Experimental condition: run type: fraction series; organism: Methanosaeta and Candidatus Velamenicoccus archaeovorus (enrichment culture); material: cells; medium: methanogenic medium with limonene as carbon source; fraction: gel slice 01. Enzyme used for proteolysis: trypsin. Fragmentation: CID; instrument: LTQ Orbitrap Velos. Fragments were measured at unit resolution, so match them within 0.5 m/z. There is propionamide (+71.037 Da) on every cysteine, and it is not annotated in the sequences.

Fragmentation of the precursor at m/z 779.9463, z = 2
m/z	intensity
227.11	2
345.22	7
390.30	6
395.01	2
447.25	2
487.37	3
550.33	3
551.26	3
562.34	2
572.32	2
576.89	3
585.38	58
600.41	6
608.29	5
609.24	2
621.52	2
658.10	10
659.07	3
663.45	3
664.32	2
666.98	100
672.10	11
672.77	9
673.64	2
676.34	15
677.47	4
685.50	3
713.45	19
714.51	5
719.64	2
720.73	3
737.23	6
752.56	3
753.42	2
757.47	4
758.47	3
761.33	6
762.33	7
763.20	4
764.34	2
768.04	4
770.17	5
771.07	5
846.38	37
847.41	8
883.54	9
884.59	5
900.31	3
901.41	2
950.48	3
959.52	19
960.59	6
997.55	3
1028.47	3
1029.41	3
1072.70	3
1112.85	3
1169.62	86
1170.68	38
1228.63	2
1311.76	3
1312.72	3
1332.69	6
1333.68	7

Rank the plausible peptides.
LLYPIIAVNDAQTK (secure)

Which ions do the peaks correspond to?
227.11: b(2) | 390.30: b(3) | 447.25: y(4) | 487.37: b(4) | 562.34: y(5) | 572.32: a(5) | 585.38: y(11) 2+ | 600.41: b(5) | 658.10: y(12)-H2O 2+ | 666.98: y(12) 2+ | 676.34: y(6) | 677.47: y(6) 13C | 685.50: a(6) | 713.45: b(6) | 714.51: b(6) 13C | 757.47: y(7)-H2O | 771.07: p-H2O 2+ | 846.38: y(8) | 847.41: y(8) 13C | 883.54: b(8) | 884.59: b(8) 13C | 959.52: y(9) | 960.59: y(9) 13C | 997.55: b(9) | 1072.70: y(10) | 1169.62: y(11) | 1170.68: y(11) 13C | 1311.76: b(12) | 1312.72: b(12) 13C | 1332.69: y(12) | 1333.68: y(12) 13C

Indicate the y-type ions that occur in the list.
y4, y5, y6, y8, y9, y10, y11 and y12.

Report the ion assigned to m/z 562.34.
Ion: y(5). m/z: 562.34. Corresponds to the last 5 residues (DAQTK), charge 1+.

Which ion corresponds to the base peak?
Ion: y(12) 2+. m/z: 666.98. Corresponds to the last 12 residues (YPIIAVNDAQTK), charge 2+.

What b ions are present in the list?
b2, b3, b4, b5, b6, b8, b9 and b12.